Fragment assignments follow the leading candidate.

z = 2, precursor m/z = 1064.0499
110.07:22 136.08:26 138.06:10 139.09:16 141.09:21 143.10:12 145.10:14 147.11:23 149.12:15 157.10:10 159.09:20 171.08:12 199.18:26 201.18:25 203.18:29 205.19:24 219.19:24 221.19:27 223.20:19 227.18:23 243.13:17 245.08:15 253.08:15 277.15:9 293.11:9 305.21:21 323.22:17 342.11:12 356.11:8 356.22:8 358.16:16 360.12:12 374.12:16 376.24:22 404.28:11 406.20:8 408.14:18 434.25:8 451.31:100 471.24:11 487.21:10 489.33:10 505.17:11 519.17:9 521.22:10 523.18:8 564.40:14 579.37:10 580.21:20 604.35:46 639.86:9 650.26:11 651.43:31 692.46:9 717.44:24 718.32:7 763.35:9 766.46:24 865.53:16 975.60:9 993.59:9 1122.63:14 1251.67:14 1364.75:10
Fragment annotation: 136.08: imm(Y) | 199.18: a2 | 227.18: b2 | 356.11: internal EDE-H2O | 356.22: b3 | 358.16: internal LED | 374.12: internal EDE | 406.20: internal EYL | 408.14: internal DEY | 451.31: y1 | 471.24: b4 | 487.21: internal LEDE | 521.22: internal DEYL | 564.40: y2 | 651.43: y3 | 763.35: b6 | 766.46: y4 | 865.53: y5 | 993.59: y6 | 1122.63: y7 | 1251.67: y8 | 1364.75: y9
Leading candidate: LLEDEYLEEQVDSIK(+304.21)
Confidence: very strong
Could also be: nothing close
Modified residues: an iTRAQ 8-plex tag on K15; Calculated monoisotopic mass: 2126.0938 Da; Precursor mass error: -4.0 ppm; Share of listed intensity explained: 39%; Bonds covered: 12 of 14

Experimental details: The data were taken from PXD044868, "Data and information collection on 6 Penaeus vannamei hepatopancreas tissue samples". Origin (species): Penaeus vannamei. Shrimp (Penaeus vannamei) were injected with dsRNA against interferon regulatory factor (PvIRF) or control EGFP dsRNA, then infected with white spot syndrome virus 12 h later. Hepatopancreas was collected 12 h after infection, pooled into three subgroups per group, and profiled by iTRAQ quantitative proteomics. Recorded for this sample: material: hepatopancreas; treatment: white spot syndrome virus infection; time: 12 h post infection. Proteins were cut into peptides with trypsin. The mass spectrometer used for acquisition was Q Exactive HF.